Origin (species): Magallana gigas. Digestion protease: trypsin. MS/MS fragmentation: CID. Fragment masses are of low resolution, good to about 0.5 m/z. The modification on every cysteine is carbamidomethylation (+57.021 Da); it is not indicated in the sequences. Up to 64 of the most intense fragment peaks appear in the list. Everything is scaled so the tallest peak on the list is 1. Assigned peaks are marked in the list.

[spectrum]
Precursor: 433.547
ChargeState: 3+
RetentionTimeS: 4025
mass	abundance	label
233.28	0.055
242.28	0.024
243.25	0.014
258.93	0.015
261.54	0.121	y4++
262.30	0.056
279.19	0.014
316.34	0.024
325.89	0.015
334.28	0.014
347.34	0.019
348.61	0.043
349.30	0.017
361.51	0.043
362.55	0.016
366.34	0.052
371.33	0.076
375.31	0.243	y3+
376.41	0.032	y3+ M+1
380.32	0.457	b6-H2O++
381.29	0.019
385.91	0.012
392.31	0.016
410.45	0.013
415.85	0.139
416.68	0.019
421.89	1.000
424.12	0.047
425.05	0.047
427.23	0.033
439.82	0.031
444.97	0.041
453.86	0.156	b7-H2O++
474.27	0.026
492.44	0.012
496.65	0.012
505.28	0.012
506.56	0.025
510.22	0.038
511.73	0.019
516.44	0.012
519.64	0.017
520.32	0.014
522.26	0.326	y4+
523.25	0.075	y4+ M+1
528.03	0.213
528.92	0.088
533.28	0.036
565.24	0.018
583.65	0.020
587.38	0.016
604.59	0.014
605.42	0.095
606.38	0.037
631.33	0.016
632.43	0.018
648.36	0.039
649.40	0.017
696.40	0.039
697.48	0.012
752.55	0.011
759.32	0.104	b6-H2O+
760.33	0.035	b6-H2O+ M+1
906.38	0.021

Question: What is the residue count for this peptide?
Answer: Its length is 10 residues.

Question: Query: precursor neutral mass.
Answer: The expression (m/z − 1.00728) × 3 evaluates to 1297.619 Da.

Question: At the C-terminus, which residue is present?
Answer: Lysine, written K.

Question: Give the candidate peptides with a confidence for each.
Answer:
- EFKEDQFLDK	0.98

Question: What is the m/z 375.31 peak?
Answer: The peak at m/z 375.31 comes from y3+, that is, the last 3 residues (LDK), charge 1+.

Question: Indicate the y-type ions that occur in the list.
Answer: y3 and y4.

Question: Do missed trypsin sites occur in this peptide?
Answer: 1, on the C-terminal side of K3.